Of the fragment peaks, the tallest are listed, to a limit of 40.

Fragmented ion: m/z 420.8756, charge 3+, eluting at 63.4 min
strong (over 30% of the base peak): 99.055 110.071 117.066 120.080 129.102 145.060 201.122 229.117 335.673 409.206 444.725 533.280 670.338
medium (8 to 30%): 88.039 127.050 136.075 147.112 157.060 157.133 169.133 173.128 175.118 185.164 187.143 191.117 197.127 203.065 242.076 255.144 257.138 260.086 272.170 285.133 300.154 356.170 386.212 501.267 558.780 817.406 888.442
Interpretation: GSDIAFHFNPR
Match confidence: very high
Elemental formula: C57H81N17O16
Error: +0.2 ppm
Bonds covered: 9 of 10
Order taken from the database: G1-S2
Identified fragments: 335.67 is y5++, 533.28 is y4+, 110.07 is imm. H, 201.12 is internal DI-CO, 120.08 is imm. F, 670.34 is y5+, 117.07 is a2+, 444.73 is y7++, 145.06 is b2+, 229.12 is internal DI, 409.21 is y6++, 285.13 is internal FH, 817.41 is y6+, 242.08 is b3-H2O+, 127.05 is b2-H2O+, 386.21 is y3+, 888.44 is y7+, 272.17 is y2+, 175.12 is y1+, 300.15 is internal DIA, 88.04 is imm. D, 501.27 is y8++, 255.14 is y2-NH3+, 356.17 is internal AFH, 558.78 is y9++, 203.07 is internal SD, 257.14 is internal FH-CO, 260.09 is b3+

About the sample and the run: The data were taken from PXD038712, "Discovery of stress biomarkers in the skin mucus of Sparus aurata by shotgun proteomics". The analysed material came from Sparus aurata. The sample: material: skin mucus; treatment: hypoxia. Peptides were generated by digestion with trypsin. Mass spectrometer: Q Exactive.